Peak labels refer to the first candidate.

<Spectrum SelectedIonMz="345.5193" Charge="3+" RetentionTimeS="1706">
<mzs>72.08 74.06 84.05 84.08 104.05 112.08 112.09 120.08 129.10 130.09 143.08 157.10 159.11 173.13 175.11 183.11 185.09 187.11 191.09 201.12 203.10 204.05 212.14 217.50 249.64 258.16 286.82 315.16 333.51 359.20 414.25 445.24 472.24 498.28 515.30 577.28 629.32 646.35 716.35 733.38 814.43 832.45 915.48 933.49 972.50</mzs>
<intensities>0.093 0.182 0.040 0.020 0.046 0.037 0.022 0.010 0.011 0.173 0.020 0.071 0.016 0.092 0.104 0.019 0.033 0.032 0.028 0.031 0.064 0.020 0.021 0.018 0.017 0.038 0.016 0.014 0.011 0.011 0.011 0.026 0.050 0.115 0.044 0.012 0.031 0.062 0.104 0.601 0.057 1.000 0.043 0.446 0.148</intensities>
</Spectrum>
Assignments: 72.08 imm(V), 74.06 a1, 104.05 imm(M), 112.09 imm(R-NH3), 159.11 int. VS-CO, 173.13 int. TV-CO, 175.11 a2, 183.11 int. TV-H2O, 185.09 b2-H2O, 187.11 int. VS, 201.12 int. TV, 203.10 b2, 249.64 y4-NH3^2, 258.16 y4^2, 315.16 y5-NH3^2, 498.28 y4-NH3, 515.30 y4, 629.32 y5-NH3, 646.35 y5, 716.35 y6-NH3, 733.38 y6, 814.43 y7-H2O, 832.45 y7, 915.48 y8-H2O, 933.49 y8
Possible peptides:
#1 TTVSMPRSR - 98%
Modified residues: none
Monoisotopic mass: 1033.5339 Da
Mass error: +2.1 ppm
Organism: Homo sapiens
Stretches of unproven order: P6-R9

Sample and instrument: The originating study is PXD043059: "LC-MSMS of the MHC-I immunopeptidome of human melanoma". Organism of origin: Homo sapiens. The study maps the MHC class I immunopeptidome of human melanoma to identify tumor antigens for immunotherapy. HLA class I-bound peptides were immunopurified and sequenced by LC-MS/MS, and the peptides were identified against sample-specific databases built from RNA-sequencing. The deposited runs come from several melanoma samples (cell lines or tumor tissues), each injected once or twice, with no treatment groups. Sample conditions: extract: MHC class I immunoprecipitated peptides. Protease treatment was omitted before the peptides were measured. MS/MS acquired on orbitrap.